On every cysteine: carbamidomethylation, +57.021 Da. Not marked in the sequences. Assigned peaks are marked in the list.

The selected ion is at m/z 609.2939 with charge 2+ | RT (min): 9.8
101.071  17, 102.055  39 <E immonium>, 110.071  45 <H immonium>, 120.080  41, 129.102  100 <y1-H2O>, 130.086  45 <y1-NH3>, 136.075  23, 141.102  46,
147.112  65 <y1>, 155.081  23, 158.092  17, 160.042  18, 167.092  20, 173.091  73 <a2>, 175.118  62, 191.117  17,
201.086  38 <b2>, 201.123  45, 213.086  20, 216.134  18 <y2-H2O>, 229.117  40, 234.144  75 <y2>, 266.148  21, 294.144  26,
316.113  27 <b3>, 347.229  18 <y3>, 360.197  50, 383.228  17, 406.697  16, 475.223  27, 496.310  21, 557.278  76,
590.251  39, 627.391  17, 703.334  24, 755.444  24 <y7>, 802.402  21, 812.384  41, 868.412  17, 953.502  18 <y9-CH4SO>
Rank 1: AEDM[Oxidation]SAHLISK
Probability correct: 0.99
Modified residues: oxidation on M4; Formula: C50H84N14O19S; Monoisotopic mass: 1216.5758 Da; Precursor error: -2.1 ppm; Explained intensity: 42%; Cleavages seen: 6 of 10; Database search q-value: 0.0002

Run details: Enzymatic digestion was performed using trypsin. MS2 spectra: HCD, acquired on Q Exactive HF.